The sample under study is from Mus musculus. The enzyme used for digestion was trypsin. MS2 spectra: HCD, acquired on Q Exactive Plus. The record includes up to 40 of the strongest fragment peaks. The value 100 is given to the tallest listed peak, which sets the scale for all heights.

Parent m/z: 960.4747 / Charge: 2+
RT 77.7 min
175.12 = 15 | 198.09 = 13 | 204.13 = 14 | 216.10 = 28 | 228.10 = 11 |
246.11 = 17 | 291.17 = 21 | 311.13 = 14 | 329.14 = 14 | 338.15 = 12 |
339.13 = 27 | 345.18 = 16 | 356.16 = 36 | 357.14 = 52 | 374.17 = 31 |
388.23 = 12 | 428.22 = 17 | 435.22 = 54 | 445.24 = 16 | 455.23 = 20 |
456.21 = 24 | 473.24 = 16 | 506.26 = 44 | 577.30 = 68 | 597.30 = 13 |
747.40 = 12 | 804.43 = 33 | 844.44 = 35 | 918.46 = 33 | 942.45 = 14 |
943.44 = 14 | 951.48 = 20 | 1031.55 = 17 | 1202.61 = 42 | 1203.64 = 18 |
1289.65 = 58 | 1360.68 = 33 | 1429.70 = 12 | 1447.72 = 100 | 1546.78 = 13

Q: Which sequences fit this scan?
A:
1. QSSAVSASGNLNGGIAAGSSGK, probability 0.99

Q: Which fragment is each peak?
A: y2+ = 204.13; y3+ = 291.17; y5+ = 435.22; y6+ = 506.26; y7+ = 577.30; y9+ = 747.40; y10+ = 804.43; y11+ = 918.46; y12+ = 1031.55; y14+ = 1202.61; y15+ = 1289.65; y16+ = 1360.68; y17+ = 1447.72; y18+ = 1546.78; b2+ = 216.10; b4+ = 374.17; b5+ = 473.24; y17-H2O+ = 1429.70; b2-H2O+ = 198.09; b4-H2O+ = 356.16; b4-NH3+ = 357.14; b5-H2O+ = 455.23; b5-NH3+ = 456.21; a5+ = 445.24; prec-H2O++ = 951.48; int(SSA-H2O) = 228.10; int(SSA) = 246.11; int(SSAV) = 345.18

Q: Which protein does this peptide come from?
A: Set1/Ash2 histone methyltransferase complex subunit ASH2 (Ash2l, Q91X20), residues 268 to 289.

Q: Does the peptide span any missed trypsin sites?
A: There are none.

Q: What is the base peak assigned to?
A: m/z 1447.72 is assigned as y17+, that is, the last 17 residues (SASGNLNGGIAAGSSGK), charge 1+.

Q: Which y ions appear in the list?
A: y2, y3, y5, y6, y7, y9, y10, y11, y12, y14, y15, y16, y17 and y18.